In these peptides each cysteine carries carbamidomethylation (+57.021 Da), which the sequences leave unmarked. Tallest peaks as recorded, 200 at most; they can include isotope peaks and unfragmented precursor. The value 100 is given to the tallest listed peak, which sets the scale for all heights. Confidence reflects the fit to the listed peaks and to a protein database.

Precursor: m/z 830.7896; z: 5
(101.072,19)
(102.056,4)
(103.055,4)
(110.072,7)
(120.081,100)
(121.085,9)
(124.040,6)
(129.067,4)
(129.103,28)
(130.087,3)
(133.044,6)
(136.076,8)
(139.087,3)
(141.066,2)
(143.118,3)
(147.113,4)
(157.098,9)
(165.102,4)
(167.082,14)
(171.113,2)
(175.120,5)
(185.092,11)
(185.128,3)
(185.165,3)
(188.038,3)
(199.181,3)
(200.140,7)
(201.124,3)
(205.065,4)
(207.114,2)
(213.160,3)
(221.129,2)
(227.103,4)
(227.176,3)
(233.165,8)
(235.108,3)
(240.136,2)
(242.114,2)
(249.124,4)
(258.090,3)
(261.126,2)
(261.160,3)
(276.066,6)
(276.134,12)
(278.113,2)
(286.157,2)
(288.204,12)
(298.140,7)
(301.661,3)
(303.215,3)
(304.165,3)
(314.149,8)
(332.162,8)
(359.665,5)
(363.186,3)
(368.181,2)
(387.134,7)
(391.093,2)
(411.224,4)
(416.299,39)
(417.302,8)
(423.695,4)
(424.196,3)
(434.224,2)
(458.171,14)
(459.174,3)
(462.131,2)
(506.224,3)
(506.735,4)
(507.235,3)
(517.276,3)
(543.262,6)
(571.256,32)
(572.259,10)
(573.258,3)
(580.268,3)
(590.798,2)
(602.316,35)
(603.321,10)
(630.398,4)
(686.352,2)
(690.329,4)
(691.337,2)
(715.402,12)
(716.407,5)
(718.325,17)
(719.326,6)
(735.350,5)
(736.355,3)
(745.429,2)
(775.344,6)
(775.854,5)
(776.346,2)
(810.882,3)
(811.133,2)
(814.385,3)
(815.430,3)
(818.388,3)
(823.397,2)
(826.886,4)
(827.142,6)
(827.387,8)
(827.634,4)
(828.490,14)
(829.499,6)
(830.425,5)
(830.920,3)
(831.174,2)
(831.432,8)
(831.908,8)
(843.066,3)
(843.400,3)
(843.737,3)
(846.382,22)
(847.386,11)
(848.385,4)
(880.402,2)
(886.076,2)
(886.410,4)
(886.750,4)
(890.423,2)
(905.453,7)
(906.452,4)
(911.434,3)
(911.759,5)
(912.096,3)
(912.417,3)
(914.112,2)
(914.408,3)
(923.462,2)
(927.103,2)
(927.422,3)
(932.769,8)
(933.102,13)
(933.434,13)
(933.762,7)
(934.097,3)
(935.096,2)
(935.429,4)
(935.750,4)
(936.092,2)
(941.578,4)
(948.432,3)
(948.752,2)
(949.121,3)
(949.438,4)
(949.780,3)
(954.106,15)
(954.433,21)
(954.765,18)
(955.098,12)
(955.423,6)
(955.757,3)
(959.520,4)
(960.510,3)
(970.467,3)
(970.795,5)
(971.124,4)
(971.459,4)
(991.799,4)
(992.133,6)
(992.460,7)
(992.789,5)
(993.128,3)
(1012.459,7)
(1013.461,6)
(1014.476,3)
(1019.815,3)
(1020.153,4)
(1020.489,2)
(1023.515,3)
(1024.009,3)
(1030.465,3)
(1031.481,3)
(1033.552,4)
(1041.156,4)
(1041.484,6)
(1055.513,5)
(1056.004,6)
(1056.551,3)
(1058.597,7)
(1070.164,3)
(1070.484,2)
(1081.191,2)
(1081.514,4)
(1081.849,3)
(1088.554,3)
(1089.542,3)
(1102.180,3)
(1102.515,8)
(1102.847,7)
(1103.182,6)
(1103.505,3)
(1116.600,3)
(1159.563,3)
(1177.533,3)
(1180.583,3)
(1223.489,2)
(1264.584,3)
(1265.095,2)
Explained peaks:
ion	m/z
y1 +K	147.113
y2 +R	303.215
y3 +I	416.299
y5 +VD	630.398
y6 +D	745.429
y7 +C	905.453
y8 +K	1033.552
y8 2+	517.276
y9 +M[Oxidation]	1180.583
y9 2+	590.798
y17 2+	1055.513
y21 3+	843.066
y22 3+ +E	886.076
y24 3+ +GM[Oxidation]	954.106
y25 3+ +L	991.799
y28 3+ +PSF	1102.180
b2 +CP	258.090
b3 +E	387.134
b4 +A	458.171
b5 +L	571.256
b6 +F	718.325
b7 +Q	846.382
b9 +PS	1030.465
b10 +F	1177.533
y1-H2O	129.103
y1-NH3	130.087
y3-NH3 2+	200.140
y17-CH4SO 2+	1023.515
b9-H2O	1012.459
a1	133.044
a5	543.262
a6	690.329
a7	818.388
prec-NH3 5+	827.387
int LG-CO	143.118
int PS-CO	157.098
int PS-H2O	167.082
int LG	171.113
int PS	185.092
int AL	185.128
int SI	201.124
int GM[Oxidation]	205.065
int SF-CO	207.114
int TF-CO	221.129
int PE	227.103
int LF-CO	233.165
int SF	235.108
int TF	249.124
int IM[Oxidation]	261.126
int LF	261.160
int CD	276.066
int FQ	276.134
int PEA	298.140
int PSF-H2O	314.149
int PSF	332.162
int PEAL	411.224
int PEALFQ	686.352
Imm-Q	101.072
Imm-E	102.056
Imm-H	110.072
Imm-F	120.081
Imm-F M+1	121.085
y3 M+1	417.302
b4 M+1	459.174
b5 M+1	572.259
b5 M+2	573.258
a6 M+1	691.337
b6 M+1	719.326
y21 3+ M+1	843.400
y21 3+ M+2	843.737
b7 M+1	847.386
b7 M+2	848.385
y22 3+ M+1	886.410
y22 3+ M+2	886.750
y7 M+1	906.452
y24 3+ M+1	954.433
y24 3+ M+2	954.765
y24 3+ M+3	955.098
y25 3+ M+1	992.133
y25 3+ M+2	992.460
y25 3+ M+3	992.789
b9-H2O M+1	1013.461
y17-CH4SO 2+ M+1	1024.009
y28 3+ M+1	1102.515
y28 3+ M+2	1102.847
y28 3+ M+3	1103.182
Potential peptides:
#1 CPEALFQPSFLGM[Oxidation]ESCGIHETTFNSIM[Oxidation]KCDVDIRK: 0.99
Modifications: oxidation on M13 and oxidation on M27; Formula: C177H277N47O58S5; Monoisotopic mass: 4148.8774 Da; Matched intensity: 59%; Neutral mass: 4148.912 Da

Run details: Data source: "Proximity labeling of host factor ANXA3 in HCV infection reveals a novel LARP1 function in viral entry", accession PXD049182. Sample conditions: organism: Homo sapiens; hepatitis C virus; strain: Huh7.5; material: cell lysate streptavidin pull-down; extract: biotinylated proteins, streptavidin enrichment, in-gel trypsin digest. Digest: trypsin. The spectra come from Q Exactive, and fragmentation was by HCD.